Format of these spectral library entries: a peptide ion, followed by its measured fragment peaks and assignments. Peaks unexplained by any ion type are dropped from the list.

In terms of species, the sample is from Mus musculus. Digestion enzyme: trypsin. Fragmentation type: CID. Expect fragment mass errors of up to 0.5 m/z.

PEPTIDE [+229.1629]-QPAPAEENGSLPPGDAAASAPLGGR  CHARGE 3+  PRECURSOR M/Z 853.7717
499.42 17 y_5
526.39 10 b_3
618.99 100 y_14^2+
657.36 9 y_7
675.51 4 y_15^2+
694.57 7 b_5
728.39 4 y_8
799.52 5 y_9
823.82 17 b_6
824.84 6 b_6 isotope
952.06 15 b_18^2+
1022.02 19 b_20-H2O^2+
1236.73 79 y_14
1237.62 7 y_14 isotope
1323.70 76 b_11
Conf.: almost certain

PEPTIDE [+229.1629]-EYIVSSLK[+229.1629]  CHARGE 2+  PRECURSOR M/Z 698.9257
331.26 12 a_1
359.26 36 b_1
376.39 55 y_1
489.50 39 y_2
490.32 8 y_2 isotope
494.36 12 a_2
522.35 66 b_2
576.51 31 y_3
607.38 12 a_3
635.42 86 b_3
663.56 82 y_4
664.57 10 y_4 isotope
690.05 91 parent-H2O^2+
734.47 67 b_4
762.59 100 y_5
803.51 15 b_5-H2O
821.50 31 b_5
875.65 65 y_6
890.55 18 b_6-H2O
1003.58 18 b_7-H2O
1038.70 65 y_7
1039.69 14 y_7 isotope
Conf.: almost certain

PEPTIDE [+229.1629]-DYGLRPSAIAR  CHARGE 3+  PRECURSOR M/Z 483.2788
175.16 5 y_1
345.17 39 b_1
417.80 24 b_5^2+
430.30 3 y_4
477.30 10 parent-H2O^3+
552.37 100 y_10^2+
565.35 9 b_3
601.95 15 b_9^2+
614.40 27 y_6
615.40 3 y_6 isotope
637.41 28 b_10^2+
678.42 5 b_4
Conf.: almost certain